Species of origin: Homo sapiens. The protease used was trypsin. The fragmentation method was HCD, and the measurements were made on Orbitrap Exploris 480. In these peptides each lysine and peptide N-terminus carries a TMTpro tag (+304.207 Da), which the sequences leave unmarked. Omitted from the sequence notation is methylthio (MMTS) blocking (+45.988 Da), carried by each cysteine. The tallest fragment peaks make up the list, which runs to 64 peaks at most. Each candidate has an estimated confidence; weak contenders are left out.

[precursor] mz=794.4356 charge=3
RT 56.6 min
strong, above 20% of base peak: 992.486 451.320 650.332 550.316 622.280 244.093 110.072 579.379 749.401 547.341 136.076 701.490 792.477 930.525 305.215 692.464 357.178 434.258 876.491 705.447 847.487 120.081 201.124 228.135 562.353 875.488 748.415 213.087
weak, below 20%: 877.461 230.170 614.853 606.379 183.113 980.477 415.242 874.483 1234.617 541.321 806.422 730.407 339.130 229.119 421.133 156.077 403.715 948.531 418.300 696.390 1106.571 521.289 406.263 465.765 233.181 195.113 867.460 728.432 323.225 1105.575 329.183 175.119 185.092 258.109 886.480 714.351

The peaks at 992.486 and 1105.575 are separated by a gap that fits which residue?
Gap of 113.089 observed, consistent with residue mass 113.084 for leucine or isoleucine (L/I).

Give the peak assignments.
992.486 → b7+
451.320 → y1+
650.332 → b3+
244.093 → int GAD
579.379 → y2+
749.401 → b4+
305.215 → whole tag
692.464 → y3+
357.178 → int EQV
228.135 → int VGA
562.353 → y2-NH3+
877.461 → b6+
1234.617 → b9+
806.422 → b5+
1106.571 → b8+ 13C
521.289 → b2+
1105.575 → b8+

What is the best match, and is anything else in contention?
SEEVGADLEQVEVLQK 99%

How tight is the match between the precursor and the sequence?
Error -5.6 ppm vs. calculated m/z 794.4400.

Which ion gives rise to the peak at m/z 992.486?
What appears at m/z 992.486 is b7+, namely the first 7 residues (SEEVGAD), charge 1+.

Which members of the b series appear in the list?
b2, b3, b4, b5, b6, b7, b8 and b9.

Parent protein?
Spectrin alpha chain, non-erythrocytic 1 (SPTAN1, Q13813), residues 1116 to 1131.